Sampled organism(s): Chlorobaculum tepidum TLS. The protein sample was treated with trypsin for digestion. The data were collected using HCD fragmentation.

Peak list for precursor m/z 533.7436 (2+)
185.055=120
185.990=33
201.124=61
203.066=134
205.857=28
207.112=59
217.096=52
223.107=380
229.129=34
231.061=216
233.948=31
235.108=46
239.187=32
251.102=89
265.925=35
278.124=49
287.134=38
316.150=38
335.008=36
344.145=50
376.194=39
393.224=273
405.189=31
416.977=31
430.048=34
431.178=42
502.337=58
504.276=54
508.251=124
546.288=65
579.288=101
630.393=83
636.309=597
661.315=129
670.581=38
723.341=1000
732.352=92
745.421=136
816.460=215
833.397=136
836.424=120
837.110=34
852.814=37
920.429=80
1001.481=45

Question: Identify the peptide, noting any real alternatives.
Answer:
- DDLSGADFAR (prob. 0.99)

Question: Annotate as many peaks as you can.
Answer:
LS internal 201.124
a2+ 203.066
y2-NH3+ 229.129
b2+ 231.061
a3+ 316.150
b3+ 344.145
y3-NH3+ 376.194
y3+ 393.224
b4+ 431.178
y4+ 508.251
y5+ 579.288
y6+ 636.309
y7+ 723.341
y8+ 836.424
Further peaks fit a co-eluting peptide: FSTADLEER/2 at m/z 534.25, with b2+ 235.108, y4+ 546.288, y5+ 661.315, y6+ 732.352, y7+ 833.397, y8+ 920.429